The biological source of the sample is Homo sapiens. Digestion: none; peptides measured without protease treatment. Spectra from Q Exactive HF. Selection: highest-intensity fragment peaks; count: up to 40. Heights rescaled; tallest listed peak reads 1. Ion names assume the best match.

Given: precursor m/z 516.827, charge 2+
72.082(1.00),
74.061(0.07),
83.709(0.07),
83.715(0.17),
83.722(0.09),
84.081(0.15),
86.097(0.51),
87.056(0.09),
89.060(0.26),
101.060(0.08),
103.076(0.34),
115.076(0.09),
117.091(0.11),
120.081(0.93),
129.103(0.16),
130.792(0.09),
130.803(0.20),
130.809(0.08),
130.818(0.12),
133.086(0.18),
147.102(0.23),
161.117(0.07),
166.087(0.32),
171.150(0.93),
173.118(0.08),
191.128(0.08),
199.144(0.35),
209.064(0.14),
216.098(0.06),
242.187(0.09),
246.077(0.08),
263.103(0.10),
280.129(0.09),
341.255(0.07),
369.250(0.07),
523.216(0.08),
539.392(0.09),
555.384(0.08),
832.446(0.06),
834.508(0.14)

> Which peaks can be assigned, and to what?
166.09: y1; 280.13: y2; 834.51: y7; 199.14: b2; 539.39: b5; 263.10: y2-NH3; 171.15: a2; 216.10: int TN; 242.19: int LK; 341.26: int VLK; 72.08: imm V; 74.06: imm T; 84.08: imm K-NH3; 86.10: imm L/I; 87.06: imm N; 120.08: imm F

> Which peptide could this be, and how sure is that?
VVLKVLTNF (strong)

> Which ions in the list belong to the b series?
b2 and b5.

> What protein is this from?
Actin-related protein 2/3 complex subunit 5-like protein (ARPC5L, Q9BPX5), residues 80 to 88.

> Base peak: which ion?
The signal at m/z 72.082 corresponds to imm V, namely the immonium ion of valine.